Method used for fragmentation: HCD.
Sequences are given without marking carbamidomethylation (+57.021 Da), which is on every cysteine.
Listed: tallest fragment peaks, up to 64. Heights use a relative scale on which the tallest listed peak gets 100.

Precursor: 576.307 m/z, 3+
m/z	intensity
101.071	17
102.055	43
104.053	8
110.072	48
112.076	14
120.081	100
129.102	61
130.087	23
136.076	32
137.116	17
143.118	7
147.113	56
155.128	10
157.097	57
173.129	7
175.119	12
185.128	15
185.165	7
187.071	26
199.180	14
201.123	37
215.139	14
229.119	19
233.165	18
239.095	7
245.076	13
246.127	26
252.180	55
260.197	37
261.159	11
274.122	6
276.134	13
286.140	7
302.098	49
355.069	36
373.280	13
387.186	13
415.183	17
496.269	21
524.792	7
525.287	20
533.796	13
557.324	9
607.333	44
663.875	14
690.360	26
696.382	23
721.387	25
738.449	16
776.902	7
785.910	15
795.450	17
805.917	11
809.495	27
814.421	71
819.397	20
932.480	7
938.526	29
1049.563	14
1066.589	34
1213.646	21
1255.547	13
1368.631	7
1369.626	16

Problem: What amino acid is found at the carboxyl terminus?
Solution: K (lysine).

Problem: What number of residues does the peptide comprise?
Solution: Its length is 15 residues.

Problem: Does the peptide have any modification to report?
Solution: No, nothing to report.

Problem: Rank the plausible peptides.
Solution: VGEDLFQEAHEVILK (confidence 99%)

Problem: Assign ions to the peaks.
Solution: imm. Q 101.07, imm. E 102.06, imm. H 110.07, imm. F 120.08, a2 129.10, y1-17 130.09, y1 147.11, b2 157.10, GE internal 187.07, DL-28 internal 201.12, DL internal 229.12, LF-28 internal 233.17, ED internal 245.08, y2 260.20, LF internal 261.16, FQ internal 276.13, b3 286.14, GED internal 302.10, y3 373.28, GEDL internal 415.18, y9-18^2+ 524.79, y9-17^2+ 525.29, y9^2+ 533.80, y10^2+ 607.33, y11^2+ 663.88, y12^2+ 721.39, y6 738.45, y13-18^2+ 776.90, y13^2+ 785.91, y7 809.50, y14^2+ 814.42, y8 938.53, y9-17 1049.56, y9 1066.59